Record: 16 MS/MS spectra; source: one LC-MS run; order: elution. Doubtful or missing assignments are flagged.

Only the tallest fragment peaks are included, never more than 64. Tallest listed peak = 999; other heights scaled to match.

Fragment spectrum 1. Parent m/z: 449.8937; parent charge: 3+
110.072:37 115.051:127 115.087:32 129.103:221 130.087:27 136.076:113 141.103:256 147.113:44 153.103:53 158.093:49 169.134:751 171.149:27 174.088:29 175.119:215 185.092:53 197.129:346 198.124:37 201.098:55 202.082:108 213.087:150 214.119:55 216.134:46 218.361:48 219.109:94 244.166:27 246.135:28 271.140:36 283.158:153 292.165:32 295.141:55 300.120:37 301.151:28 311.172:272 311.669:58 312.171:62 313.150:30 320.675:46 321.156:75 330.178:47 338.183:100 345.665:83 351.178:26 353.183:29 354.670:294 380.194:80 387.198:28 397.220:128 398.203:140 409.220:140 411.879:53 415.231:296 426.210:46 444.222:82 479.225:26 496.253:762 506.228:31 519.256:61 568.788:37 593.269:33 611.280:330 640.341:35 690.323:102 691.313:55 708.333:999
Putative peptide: PVNSK[GG]PDSAYR
Posterior probability: 0.99
Calculated monoisotopic mass: 1346.6579 Da | Bond coverage: 9 of 10 | Protein's organism: Homo sapiens | Observed mass: 1346.659 Da | Stretches of unproven order: P1-V2
Peak identities:
mz,ion
175.119,y1
338.183,y2
409.220,y3
496.253,y4
611.280,y5
708.333,y6
354.670,y6++
519.256,y8++
197.129,b2
311.172,b3
398.203,b4
640.341,b5
320.675,b5++
158.093,y1-NH3
321.156,y2-NH3
479.225,y4-NH3
593.269,y5-H2O
690.323,y6-H2O
345.665,y6-H2O++
380.194,b4-H2O
311.669,b5-H2O++
169.134,a2
444.222,precursor-NH3+++
174.088,internal-NS-CO
185.092,internal-PD-CO
202.082,internal-NS
213.087,internal-PD
214.119,internal-VN
300.120,internal-PDS
301.151,internal-VNS
330.178,internal-SK[GG]
136.076,immonium Y

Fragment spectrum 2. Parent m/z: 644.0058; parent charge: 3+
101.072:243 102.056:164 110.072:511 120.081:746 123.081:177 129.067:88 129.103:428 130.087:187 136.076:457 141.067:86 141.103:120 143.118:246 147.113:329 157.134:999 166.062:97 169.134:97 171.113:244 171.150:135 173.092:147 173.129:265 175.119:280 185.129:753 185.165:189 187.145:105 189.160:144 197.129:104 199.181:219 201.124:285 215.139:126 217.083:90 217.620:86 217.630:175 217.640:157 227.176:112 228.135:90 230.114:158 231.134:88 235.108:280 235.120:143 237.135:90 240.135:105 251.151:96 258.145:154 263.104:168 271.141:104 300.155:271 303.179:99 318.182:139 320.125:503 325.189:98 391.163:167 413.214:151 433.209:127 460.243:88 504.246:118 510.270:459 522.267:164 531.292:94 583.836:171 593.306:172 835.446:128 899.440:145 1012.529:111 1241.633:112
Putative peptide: IADFGLATQLK[GG]M[Oxidation]PHEK selected as M+1
Posterior probability: 0.99
Calculated monoisotopic mass: 1927.9826 Da | Bond coverage: 9 of 15 | Protein's organism: Homo sapiens | Observed mass: 1928.996 Da (M+1 peak) | Stretches of unproven order: I1-A2, F4-G5, L6-A7, T8-Q9, K11-M12, H14-E15
Peak identities:
mz,ion
147.113,y1
413.214,y3
510.270,y4
899.440,y6
1012.529,y7
1241.633,y9
185.129,b2
300.155,b3
504.246,b5
129.103,y1-H2O
130.087,y1-NH3
258.145,y2-H2O
593.306,y5-CH4SO
835.446,y6-CH4SO
157.134,a2
318.182,internal-FGL
320.125,internal-DFG
391.163,internal-ADFG
433.209,internal-DFGL
101.072,immonium Q
102.056,immonium E
110.072,immonium H
120.081,immonium F

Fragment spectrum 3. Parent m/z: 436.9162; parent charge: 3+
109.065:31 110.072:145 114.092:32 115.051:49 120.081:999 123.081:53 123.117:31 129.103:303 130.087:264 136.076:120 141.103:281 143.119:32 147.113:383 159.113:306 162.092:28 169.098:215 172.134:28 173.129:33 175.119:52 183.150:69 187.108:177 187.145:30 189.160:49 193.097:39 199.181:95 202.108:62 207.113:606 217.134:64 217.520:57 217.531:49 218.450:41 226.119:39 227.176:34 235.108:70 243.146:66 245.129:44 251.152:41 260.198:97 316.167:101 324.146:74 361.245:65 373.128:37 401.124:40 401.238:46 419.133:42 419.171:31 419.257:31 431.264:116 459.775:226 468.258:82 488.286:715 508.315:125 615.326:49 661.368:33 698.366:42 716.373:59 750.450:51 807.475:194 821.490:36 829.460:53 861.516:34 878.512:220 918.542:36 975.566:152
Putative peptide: VSFPAGK[GG]FTIK
Posterior probability: 0.99
Calculated monoisotopic mass: 1307.7238 Da | Bond coverage: 9 of 10 | Protein's organism: Homo sapiens | Observed mass: 1307.727 Da | Stretches of unproven order: V1-S2
Peak identities:
mz,ion
147.113,y1
260.198,y2
361.245,y3
508.315,y4
750.450,y5
807.475,y6
878.512,y7
975.566,y8
488.286,y8++
187.108,b2
129.103,y1-H2O
130.087,y1-NH3
169.098,b2-H2O
316.167,b3-H2O
159.113,a2
207.113,internal-SF-CO
217.134,internal-FP-CO
226.119,internal-PAG
235.108,internal-SF
245.129,internal-FP
468.258,internal-PAGK[GG]
615.326,internal-PAGK[GG]F
716.373,internal-PAGK[GG]FT
120.081,immonium F

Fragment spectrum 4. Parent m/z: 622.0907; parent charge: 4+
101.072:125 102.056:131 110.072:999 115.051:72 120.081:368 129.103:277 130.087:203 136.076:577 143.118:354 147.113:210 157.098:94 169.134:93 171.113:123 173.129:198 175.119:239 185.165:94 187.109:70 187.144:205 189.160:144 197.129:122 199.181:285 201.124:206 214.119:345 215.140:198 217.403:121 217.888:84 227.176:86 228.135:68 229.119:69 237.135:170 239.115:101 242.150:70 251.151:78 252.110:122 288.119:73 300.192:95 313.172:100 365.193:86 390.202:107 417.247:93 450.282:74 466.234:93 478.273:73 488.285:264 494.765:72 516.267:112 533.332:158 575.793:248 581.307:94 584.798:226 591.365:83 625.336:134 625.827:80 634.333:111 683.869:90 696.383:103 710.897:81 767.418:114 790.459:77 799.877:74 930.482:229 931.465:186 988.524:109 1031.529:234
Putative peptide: LINHLQAESIVVHTYAAHALER
Posterior probability: 0.99
Calculated monoisotopic mass: 2484.3237 Da | Bond coverage: 14 of 21 | Protein's organism: Homo sapiens | Observed mass: 2484.334 Da | Stretches of unproven order: N3-L5, Q6-A7, E8-I10, L20-E21
Peak identities:
mz,ion
175.119,y1
417.247,y3
488.285,y4
313.172,y5++
696.383,y6
767.418,y7
930.482,y8
1031.529,y9
516.267,y9++
584.798,y10++
390.202,y10+++
634.333,y11++
683.869,y12++
227.176,b2
591.365,b5
790.459,b7
575.793,y10-H2O++
988.524,b9-H2O
494.765,b9-H2O++
199.181,a2
173.129,internal-SI-CO
201.124,internal-SI
228.135,internal-IN
237.135,internal-VH
239.115,internal-HT
242.150,internal-LQ
251.151,internal-HL
252.110,internal-NH
288.119,internal-AES
300.192,internal-SIV
365.193,internal-INH
101.072,immonium Q
102.056,immonium E
110.072,immonium H
136.076,immonium Y

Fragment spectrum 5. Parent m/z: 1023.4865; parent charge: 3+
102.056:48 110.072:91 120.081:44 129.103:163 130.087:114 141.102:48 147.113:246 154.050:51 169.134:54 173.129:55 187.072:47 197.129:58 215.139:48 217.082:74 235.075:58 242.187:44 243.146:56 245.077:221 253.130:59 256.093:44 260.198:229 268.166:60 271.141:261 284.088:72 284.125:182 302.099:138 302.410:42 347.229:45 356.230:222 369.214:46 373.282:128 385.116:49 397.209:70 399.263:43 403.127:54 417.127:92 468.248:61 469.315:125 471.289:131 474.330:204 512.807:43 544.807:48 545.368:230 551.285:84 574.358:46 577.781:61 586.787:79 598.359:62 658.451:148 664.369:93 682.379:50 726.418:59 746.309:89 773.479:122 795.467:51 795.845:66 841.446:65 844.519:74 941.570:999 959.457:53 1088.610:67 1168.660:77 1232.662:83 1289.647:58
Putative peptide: SC[Carbamidomethyl]HGWVLGEHGDSSVPVWSGM[Oxidation]NVAGVSLK
Posterior probability: 0.45
Lower-ranked matches: SC[Carbamidomethyl]HGWVLGEHGDSSVPVW[Oxidation]SGMNVAGVSLK (confidence 0.05); SC[Carbamidomethyl]HGW[Oxidation]VLGEHGDSSVPVWSGMNVAGVSLK (confidence 0.05)
Observed mass: 3067.438 Da
Peak identities, taking the likeliest candidate:
mz,ion
147.113,y1
260.198,y2
347.229,y3
574.358,y6
129.103,y1-H2O
130.087,y1-NH3
242.187,y2-H2O
215.139,y4-NH3++
746.309,b14-H2O++
795.845,b15-H2O++
102.056,immonium E
110.072,immonium H

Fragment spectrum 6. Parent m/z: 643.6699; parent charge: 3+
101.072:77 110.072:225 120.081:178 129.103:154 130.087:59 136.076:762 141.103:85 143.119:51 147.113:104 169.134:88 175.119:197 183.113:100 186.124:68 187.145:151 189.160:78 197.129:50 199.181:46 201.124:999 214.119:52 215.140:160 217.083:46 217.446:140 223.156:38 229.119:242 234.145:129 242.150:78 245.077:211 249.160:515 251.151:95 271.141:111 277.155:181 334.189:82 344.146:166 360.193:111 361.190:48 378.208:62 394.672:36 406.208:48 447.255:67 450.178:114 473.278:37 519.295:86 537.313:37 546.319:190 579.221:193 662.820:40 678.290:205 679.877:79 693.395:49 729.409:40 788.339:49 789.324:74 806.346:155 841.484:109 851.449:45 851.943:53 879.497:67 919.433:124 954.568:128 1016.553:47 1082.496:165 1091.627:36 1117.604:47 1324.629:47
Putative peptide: LYTLIK[GG]YLQVEC[Carbamidomethyl]DR selected as M+1
Posterior probability: 0.99
Calculated monoisotopic mass: 1926.9873 Da | Bond coverage: 9 of 13 | Protein's organism: Homo sapiens | Observed mass: 1927.988 Da (M+1 peak) | Stretches of unproven order: L1-Y2, T3-I5, C12-D13
Peak identities:
mz,ion
175.119,y1
450.178,y3
579.221,y4
678.290,y5
806.346,y6
919.433,y7
1082.496,y8
1324.629,y9
662.820,y9++
277.155,b2
788.339,y6-H2O
789.324,y6-NH3
394.672,y6-H2O++
360.193,b3-H2O
473.278,b4-H2O
249.160,a2
519.295,internal-IK[GG]Y
101.072,immonium Q
136.076,immonium Y

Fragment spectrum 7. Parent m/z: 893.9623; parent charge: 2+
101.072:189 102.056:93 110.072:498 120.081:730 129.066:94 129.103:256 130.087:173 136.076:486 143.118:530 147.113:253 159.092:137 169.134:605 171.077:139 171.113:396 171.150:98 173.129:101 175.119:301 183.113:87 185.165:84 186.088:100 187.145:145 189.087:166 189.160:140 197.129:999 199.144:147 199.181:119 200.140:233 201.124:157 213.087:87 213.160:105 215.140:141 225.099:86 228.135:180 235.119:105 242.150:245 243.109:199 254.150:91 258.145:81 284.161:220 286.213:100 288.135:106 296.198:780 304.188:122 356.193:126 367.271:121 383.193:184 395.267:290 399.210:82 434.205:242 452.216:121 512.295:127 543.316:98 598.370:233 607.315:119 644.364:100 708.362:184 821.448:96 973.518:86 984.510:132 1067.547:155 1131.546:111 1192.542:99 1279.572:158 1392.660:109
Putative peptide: PVVVLSSYWEDISHR
Posterior probability: 0.99
Calculated monoisotopic mass: 1785.9050 Da | Bond coverage: 8 of 14 | Protein's organism: Homo sapiens | Observed mass: 1785.910 Da | Stretches of unproven order: P1-V2, S7-D11, S13-H14
Peak identities:
mz,ion
175.119,y1
399.210,y3
512.295,y4
1192.542,y9
1279.572,y10
1392.660,y11
197.129,b2
296.198,b3
395.267,b4
169.134,a2
367.271,a4
102.056,immonium E
110.072,immonium H
136.076,immonium Y
159.092,immonium W

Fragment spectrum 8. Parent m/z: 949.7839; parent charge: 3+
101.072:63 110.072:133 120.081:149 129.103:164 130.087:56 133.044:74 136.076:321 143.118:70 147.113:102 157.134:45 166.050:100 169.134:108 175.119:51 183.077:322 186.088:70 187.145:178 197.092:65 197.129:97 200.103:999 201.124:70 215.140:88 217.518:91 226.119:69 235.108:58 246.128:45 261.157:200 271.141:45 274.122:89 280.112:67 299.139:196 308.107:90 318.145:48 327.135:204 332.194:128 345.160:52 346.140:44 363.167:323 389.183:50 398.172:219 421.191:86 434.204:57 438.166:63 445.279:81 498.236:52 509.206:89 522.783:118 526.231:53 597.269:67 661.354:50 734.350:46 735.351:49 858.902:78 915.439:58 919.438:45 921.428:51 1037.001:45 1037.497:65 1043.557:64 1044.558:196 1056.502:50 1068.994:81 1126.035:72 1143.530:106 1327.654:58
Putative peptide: AQYYAIC[Carbamidomethyl]FLNQM[Oxidation]ALSHEESELANK selected as M+1
Posterior probability: 0.90
Calculated monoisotopic mass: 2845.3051 Da | Bond coverage: 16 of 23 | Protein's organism: Homo sapiens | Observed mass: 2846.330 Da (M+1 peak) | Stretches of unproven order: A1-Q2, C7-F8, N10-M12, A13-L14, S19-E20
Peak identities:
mz,ion
147.113,y1
261.157,y2
332.194,y3
445.279,y4
661.354,y6
919.438,y8
1056.502,y9
1143.530,y10
1327.654,y12
858.902,y15++
915.439,y16++
1068.994,y18++
200.103,b2
363.167,b3
526.231,b4
597.269,b5
129.103,y1-H2O
130.087,y1-NH3
183.077,b2-NH3
345.160,b3-H2O
346.140,b3-NH3
509.206,b4-NH3
498.236,a4
186.088,internal-AN
201.124,internal-LS
235.108,internal-YA
246.128,internal-IC[Carbamidomethyl]-CO
274.122,internal-IC[Carbamidomethyl]
280.112,internal-C[Carbamidomethyl]F-CO
299.139,internal-YY-CO
308.107,internal-C[Carbamidomethyl]F
327.135,internal-YY
398.172,internal-YYA
421.191,internal-IC[Carbamidomethyl]F
101.072,immonium Q
110.072,immonium H
120.081,immonium F
133.044,immonium C(cam)
136.076,immonium Y

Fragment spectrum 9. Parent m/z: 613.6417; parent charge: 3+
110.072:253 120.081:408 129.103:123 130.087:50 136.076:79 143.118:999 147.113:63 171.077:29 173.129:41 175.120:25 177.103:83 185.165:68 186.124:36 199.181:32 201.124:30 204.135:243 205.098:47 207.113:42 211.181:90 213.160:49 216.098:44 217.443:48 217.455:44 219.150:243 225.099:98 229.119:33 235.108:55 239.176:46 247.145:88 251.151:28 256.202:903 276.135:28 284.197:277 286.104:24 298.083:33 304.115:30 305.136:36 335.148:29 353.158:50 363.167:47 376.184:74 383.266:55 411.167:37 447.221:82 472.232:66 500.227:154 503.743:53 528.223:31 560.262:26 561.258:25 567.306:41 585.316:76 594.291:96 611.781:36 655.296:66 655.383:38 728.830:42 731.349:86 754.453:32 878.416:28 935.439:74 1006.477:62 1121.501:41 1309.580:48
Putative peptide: [Carbamidomethyl]-LLVFSTDAGFHFAGDGK
Posterior probability: 0.70
Observed mass: 1837.903 Da
Peak identities:
mz,ion
147.113,y1
204.135,y2
376.184,y4
447.221,y5
594.291,y6
731.349,y7
878.416,y8
935.439,y9
1006.477,y10
503.743,y10++
1121.501,y11
561.258,y11++
611.781,y12++
1309.580,y13
655.296,y13++
728.830,y14++
284.197,b2
383.266,b3
129.103,y1-H2O
130.087,y1-NH3
186.124,y2-H2O
143.118,a1
256.202,a2
177.103,internal-GF-CO
185.165,internal-LV-CO
205.098,internal-GF
207.113,internal-FS-CO
213.160,internal-LV
219.150,internal-VF-CO
235.108,internal-FS
247.145,internal-VF
276.135,internal-AGF
286.104,internal-STD-H2O
304.115,internal-STD
110.072,immonium H
120.081,immonium F

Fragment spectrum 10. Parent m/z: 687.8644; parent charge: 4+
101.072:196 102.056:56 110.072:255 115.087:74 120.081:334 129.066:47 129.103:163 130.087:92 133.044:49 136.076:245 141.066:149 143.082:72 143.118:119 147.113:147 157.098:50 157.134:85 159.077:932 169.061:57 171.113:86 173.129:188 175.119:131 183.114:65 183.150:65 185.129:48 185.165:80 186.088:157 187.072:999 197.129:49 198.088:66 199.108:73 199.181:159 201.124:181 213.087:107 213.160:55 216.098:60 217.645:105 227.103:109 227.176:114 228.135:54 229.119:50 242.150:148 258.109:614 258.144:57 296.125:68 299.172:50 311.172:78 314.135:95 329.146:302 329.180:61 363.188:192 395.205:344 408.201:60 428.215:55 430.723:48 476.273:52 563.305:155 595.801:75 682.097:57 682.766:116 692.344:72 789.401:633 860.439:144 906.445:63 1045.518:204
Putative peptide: DAAAVGNHVAK[GG]LLQSIGQAPESISEK selected as M+1
Posterior probability: 0.98
Calculated monoisotopic mass: 2746.4250 Da | Bond coverage: 13 of 25 | Protein's organism: Homo sapiens | Observed mass: 2747.428 Da (M+1 peak) | Stretches of unproven order: D1-A2, G6-A10, K11-I16, G17-Q18, S24-E25
Peak identities:
mz,ion
147.113,y1
363.188,y3
476.273,y4
563.305,y5
692.344,y6
789.401,y7
395.205,y7++
860.439,y8
430.723,y8++
1045.518,y10
187.072,b2
258.109,b3
329.146,b4
428.215,b5
906.445,b10
129.103,y1-H2O
130.087,y1-NH3
258.144,y2-H2O
169.061,b2-H2O
159.077,a2
115.087,internal-AA-CO
143.082,internal-AA
143.118,internal-AV-CO
157.098,internal-VG
171.113,internal-AV
173.129,internal-SI-CO
183.114,internal-SI-H2O
186.088,internal-GQ
198.088,internal-QS-H2O
199.108,internal-PE-CO
199.181,internal-LL-CO
201.124,internal-SI
216.098,internal-QS
227.103,internal-PE
227.176,internal-LL
228.135,internal-AVG
242.150,internal-LQ
296.125,internal-PES-H2O
299.172,internal-IGQ
314.135,internal-PES
408.201,internal-VGNH
101.072,immonium Q
102.056,immonium E
110.072,immonium H

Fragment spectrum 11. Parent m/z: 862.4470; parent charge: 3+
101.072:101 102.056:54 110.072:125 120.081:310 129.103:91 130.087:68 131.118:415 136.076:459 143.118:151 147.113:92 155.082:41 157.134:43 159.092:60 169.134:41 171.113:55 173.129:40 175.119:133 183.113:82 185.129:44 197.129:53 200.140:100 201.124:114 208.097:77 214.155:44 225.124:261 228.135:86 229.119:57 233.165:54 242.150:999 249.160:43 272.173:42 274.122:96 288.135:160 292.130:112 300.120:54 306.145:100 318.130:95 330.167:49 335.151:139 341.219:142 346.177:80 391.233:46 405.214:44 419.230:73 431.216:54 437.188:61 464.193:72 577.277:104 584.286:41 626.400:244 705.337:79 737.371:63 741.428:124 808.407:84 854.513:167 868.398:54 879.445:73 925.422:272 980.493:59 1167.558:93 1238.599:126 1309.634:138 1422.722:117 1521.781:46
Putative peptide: IQVTTDLYQVLAAK[GG]GYQLEC[Carbamidomethyl]R selected as M+2
Posterior probability: 0.95
Lower-ranked matches: IQVTTDLYQ[Deamidated]VLAAK[GG]GYQLEC[Carbamidomethyl]R selected as M+1 (confidence 0.05)
Calculated monoisotopic mass: 2582.3163 Da | Bond coverage: 14 of 20 | Protein's organism: Homo sapiens | Observed mass: 2584.319 Da (M+2 peak) | Stretches of unproven order: I1-Q2, T4-Q9
Peak identities, taking the likeliest candidate:
mz,ion
175.119,y1
335.151,y2
464.193,y3
577.277,y4
705.337,y5
868.398,y6
925.422,y7
1167.558,y8
584.286,y8++
1238.599,y9
1309.634,y10
1422.722,y11
1521.781,y12
242.150,b2
341.219,b3
225.124,b2-NH3
214.155,a2
157.134,internal-LA-CO
173.129,internal-VT-CO
183.113,internal-VT-H2O
185.129,internal-LA
200.140,internal-QV-CO
201.124,internal-VT
228.135,internal-QV
229.119,internal-DL
292.130,internal-YQ
300.120,internal-TTD-H2O
318.130,internal-TTD
330.167,internal-TDL
405.214,internal-LYQ
431.216,internal-TTDL
101.072,immonium Q
102.056,immonium E
136.076,immonium Y

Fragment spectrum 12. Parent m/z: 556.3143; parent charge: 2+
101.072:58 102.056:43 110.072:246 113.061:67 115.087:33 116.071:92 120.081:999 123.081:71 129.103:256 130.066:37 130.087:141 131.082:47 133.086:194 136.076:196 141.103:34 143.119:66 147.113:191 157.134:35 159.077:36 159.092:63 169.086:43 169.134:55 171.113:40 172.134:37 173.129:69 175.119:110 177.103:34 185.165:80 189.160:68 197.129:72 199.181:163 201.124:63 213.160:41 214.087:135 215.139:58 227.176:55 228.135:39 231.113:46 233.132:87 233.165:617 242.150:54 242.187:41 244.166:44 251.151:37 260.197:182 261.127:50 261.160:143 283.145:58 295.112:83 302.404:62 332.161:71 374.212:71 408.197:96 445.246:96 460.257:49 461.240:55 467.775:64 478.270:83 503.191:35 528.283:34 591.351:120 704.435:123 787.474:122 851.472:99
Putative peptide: LFM[Oxidation]ILW[Dioxidation]LK
Posterior probability: 0.90
Calculated monoisotopic mass: 1110.6147 Da | Bond coverage: 6 of 7 | Observed mass: 1110.614 Da | Stretches of unproven order: L1-F2
Peak identities:
mz,ion
147.113,y1
260.197,y2
478.270,y3
591.351,y4
704.435,y5
851.472,y6
261.160,b2
408.197,b3
129.103,y1-H2O
130.087,y1-NH3
242.187,y2-H2O
460.257,y3-H2O
461.240,y3-NH3
787.474,y6-CH4SO
233.165,a2
199.181,internal-IL-CO
227.176,internal-IL
233.132,internal-M[Oxidation]I-CO
261.127,internal-M[Oxidation]I
295.112,internal-FM[Oxidation]
332.161,internal-LW[Dioxidation]
374.212,internal-M[Oxidation]IL
445.246,internal-ILW[Dioxidation]
120.081,immonium F
159.092,immonium W

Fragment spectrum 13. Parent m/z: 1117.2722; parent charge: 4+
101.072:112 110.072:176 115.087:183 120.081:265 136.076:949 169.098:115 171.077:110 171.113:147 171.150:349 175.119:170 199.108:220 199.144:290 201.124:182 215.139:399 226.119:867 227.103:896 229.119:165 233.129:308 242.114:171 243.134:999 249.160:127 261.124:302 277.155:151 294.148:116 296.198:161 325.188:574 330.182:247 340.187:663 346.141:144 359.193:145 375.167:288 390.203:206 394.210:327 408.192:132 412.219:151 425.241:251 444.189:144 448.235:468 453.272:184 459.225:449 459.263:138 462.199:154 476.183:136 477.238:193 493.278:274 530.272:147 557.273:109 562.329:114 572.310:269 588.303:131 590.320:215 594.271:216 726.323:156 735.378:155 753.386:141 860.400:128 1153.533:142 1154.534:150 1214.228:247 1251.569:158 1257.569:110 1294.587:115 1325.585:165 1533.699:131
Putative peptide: VVSC[Carbamidomethyl]LDWSSQYPELLVASYNNN[Deamidated]EDAPHEPDGVALVWNM[Oxidation]K selected as M+2
Posterior probability: 0.15
Lower-ranked matches: VVSC[Carbamidomethyl]LDWSSQYPELLVASYNN[Deamidated]NEDAPHEPDGVALVWNM[Oxidation]K selected as M+2 (confidence 0.15); VVSC[Carbamidomethyl]LDWSSQYPELLVASYN[Deamidated]NNEDAPHEPDGVALVWNM[Oxidation]K selected as M+2 (confidence 0.15); VVSC[Carbamidomethyl]LDWSSQYPELLVASYNNNEDAPHEPDGVALVWNM[Oxidation]K selected as M+3 (confidence 0.10)
Observed mass: 4465.060 Da (M+2 peak)
Peak identities, taking the likeliest candidate:
mz,ion
294.148,y2
408.192,y3
594.271,y4
199.144,b2
860.400,b7
1325.585,b11
530.272,y4-CH4SO
171.150,a2
101.072,immonium Q
110.072,immonium H
136.076,immonium Y

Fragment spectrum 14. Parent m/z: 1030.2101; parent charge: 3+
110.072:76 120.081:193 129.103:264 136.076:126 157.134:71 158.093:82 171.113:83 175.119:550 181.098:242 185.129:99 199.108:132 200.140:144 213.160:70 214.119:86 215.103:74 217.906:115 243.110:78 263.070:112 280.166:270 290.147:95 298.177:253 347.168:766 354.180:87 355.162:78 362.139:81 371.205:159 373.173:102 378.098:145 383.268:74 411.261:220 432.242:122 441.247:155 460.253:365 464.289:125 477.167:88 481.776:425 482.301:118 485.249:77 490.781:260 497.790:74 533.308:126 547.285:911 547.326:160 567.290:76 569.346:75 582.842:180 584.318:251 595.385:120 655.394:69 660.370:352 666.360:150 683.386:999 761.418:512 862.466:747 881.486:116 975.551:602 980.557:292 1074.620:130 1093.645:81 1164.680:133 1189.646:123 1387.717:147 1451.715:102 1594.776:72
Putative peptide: K[GG]QNVVPTVLALGSDVDM[Oxidation]DVLTTLSLGDR selected as M+2
Posterior probability: 0.99
Calculated monoisotopic mass: 3085.5965 Da | Bond coverage: 20 of 27 | Protein's organism: Homo sapiens | Observed mass: 3087.608 Da (M+2 peak) | Stretches of unproven order: K1-Q2, P6-T7, L11-V15, D16-M17
Peak identities:
mz,ion
175.119,y1
290.147,y2
347.168,y3
460.253,y4
547.285,y5
660.370,y6
761.418,y7
862.466,y8
975.551,y9
1074.620,y10
1189.646,y11
1451.715,y13
371.205,b2
485.249,b3
584.318,b4
683.386,b5
881.486,b7
441.247,b7++
980.557,b8
490.781,b8++
1093.645,b9
547.326,b9++
1164.680,b10
582.842,b10++
158.093,y1-NH3
1387.717,y13-CH4SO
354.180,b2-NH3
567.290,b4-NH3
666.360,b5-NH3
432.242,b7-H2O++
481.776,b8-H2O++
655.394,a5
157.134,internal-LA-CO
171.113,internal-LG
181.098,internal-PT-H2O
185.129,internal-LA
199.108,internal-PT
213.160,internal-VL
214.119,internal-NV
215.103,internal-DV
243.110,internal-QN
263.070,internal-DM[Oxidation]
280.166,internal-VPT-H2O
298.177,internal-VPT
362.139,internal-VDM[Oxidation]
373.173,internal-LGSD
378.098,internal-DM[Oxidation]D
411.261,internal-PTVL
477.167,internal-DVDM[Oxidation]
482.301,internal-PTVLA
595.385,internal-PTVLAL

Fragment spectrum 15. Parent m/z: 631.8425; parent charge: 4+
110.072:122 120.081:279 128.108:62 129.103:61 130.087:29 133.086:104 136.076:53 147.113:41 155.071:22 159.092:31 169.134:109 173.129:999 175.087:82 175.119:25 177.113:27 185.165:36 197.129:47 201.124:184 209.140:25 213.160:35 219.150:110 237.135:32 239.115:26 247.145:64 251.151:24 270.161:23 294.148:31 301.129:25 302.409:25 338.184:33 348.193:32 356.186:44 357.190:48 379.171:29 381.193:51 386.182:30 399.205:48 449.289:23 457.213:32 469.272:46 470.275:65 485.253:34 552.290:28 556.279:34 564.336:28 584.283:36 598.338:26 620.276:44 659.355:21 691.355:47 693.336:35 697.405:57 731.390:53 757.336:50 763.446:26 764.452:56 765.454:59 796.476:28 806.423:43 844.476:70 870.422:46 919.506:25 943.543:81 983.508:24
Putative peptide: SIFVFTHVLVPVW[Oxidation]IIHYYM[Oxidation]K
Posterior probability: 0.65
Lower-ranked matches: SIFVFTHVLVP[Oxidation]VWIIHYYM[Oxidation]K (confidence 0.05)
Observed mass: 2523.341 Da
Peak identities, taking the likeliest candidate:
mz,ion
147.113,y1
294.148,y2
457.213,y3
620.276,y4
757.336,y5
379.171,y5++
870.422,y6
983.508,y7
691.355,y10++
201.124,b2
348.193,b3
129.103,y1-H2O
130.087,y1-NH3
556.279,y4-CH4SO
693.336,y5-CH4SO
806.423,y6-CH4SO
919.506,y7-CH4SO
659.355,y10-CH4SO++
173.129,a2
169.134,internal-VP-CO
185.165,internal-VL-CO
197.129,internal-VP
209.140,internal-HV-CO
213.160,internal-VL
219.150,internal-FV-CO
237.135,internal-HV
239.115,internal-TH
247.145,internal-FV
251.151,internal-IH
301.129,internal-HY
338.184,internal-THV
386.182,internal-FTH
399.205,internal-PVW[Oxidation]
449.289,internal-HVLV
485.253,internal-VFTH
110.072,immonium H
120.081,immonium F
136.076,immonium Y
159.092,immonium W

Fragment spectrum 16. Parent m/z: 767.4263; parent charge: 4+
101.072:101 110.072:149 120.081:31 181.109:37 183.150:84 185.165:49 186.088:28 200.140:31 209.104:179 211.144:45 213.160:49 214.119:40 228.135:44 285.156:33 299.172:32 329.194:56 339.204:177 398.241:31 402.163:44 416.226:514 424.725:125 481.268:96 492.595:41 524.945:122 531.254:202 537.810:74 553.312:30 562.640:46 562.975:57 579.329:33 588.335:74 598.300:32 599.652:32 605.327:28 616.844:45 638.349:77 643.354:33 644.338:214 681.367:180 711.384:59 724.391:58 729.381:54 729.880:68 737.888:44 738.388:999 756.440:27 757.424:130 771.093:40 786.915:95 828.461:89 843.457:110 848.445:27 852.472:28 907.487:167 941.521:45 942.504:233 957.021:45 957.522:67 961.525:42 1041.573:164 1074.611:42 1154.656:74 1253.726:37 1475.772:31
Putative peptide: HAFEIIHLLTGENPLQVLVNAIIN[Deamidated]SGPR
Posterior probability: 0.99
Calculated monoisotopic mass: 3065.6662 Da | Bond coverage: 22 of 27 | Protein's organism: Homo sapiens | Observed mass: 3065.676 Da | Stretches of unproven order: H1-A2, F3-I5, G26-R28
Peak identities:
mz,ion
329.194,y3
416.226,y4
531.254,y5
644.338,y6
757.424,y7
828.461,y8
942.504,y9
1041.573,y10
1154.656,y11
1253.726,y12
209.104,b2
598.300,b5
711.384,b6
848.445,b7
424.725,b7++
961.525,b8
481.268,b8++
1074.611,b9
537.810,b9++
588.335,b10++
616.844,b11++
681.367,b12++
1475.772,b13
738.388,b13++
492.595,b13+++
786.915,b14++
524.945,b14+++
843.457,b15++
562.640,b15+++
907.487,b16++
605.327,b16+++
957.021,b17++
638.349,b17+++
579.329,b10-H2O++
729.381,b13-H2O++
729.880,b13-NH3++
181.109,a2
183.150,internal-PL-CO
185.165,internal-VL-CO
186.088,internal-NA
200.140,internal-QV-CO
211.144,internal-PL
213.160,internal-VL
214.119,internal-VN
228.135,internal-QV
285.156,internal-VNA
299.172,internal-NAI
339.204,internal-PLQ
398.241,internal-LVNA
402.163,internal-TGEN
101.072,immonium Q
110.072,immonium H
120.081,immonium F
562.975,b15+++ iso1
957.522,b17++ iso1

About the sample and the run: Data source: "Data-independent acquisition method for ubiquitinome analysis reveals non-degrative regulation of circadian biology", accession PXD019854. The sample is from Homo sapiens. The study develops a data-independent acquisition workflow for antibody-enriched diGly (ubiquitin remnant) peptides and applies it to TNF signaling and the circadian ubiquitinome in human cell lines. The peptides result from digestion with trypsin. MS/MS on Q Exactive, fragmentation by HCD.